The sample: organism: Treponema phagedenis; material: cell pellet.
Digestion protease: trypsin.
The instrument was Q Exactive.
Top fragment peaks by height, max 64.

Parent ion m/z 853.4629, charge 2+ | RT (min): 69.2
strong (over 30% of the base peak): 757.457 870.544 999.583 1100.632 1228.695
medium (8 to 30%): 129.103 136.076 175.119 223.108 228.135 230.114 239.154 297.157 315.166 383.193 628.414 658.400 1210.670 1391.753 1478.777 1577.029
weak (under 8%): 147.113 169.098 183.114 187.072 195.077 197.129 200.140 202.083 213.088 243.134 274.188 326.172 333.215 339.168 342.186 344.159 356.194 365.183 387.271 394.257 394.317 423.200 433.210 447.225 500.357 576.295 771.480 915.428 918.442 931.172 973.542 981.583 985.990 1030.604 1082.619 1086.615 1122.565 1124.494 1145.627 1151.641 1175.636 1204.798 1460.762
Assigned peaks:
- 136.076: imm Y
- 175.119: y(1)
- 200.140: a(2)
- 202.083: NS internal
- 228.135: b(2)
- 230.114: QT internal
- 243.134: EI internal
- 274.188: y(2)
- 297.157: b(3)-H2O
- 315.166: b(3)
- 387.271: y(3)
- 500.357: y(4)
- 628.414: y(5)
- 757.457: y(6)
- 870.544: y(7)
- 999.583: y(8)
- 1082.619: y(9)-H2O
- 1100.632: y(9)
- 1210.670: y(10)-H2O
- 1228.695: y(10)
- 1391.753: y(11)
- 1478.777: y(12)
Call: LNSYQTEIEQLLVR
Confidence: firm
Chemical formula: C75H124N20O25
Monoisotopic mass: 1704.9046 Da
Precursor error: +3.9 ppm
Bonds covered: 12 of 13
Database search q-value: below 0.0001
Protein: Uncharacterized protein (FUT82_11325, A0A0B7GSX0)
Order not fixed by the main ion series: L1-N2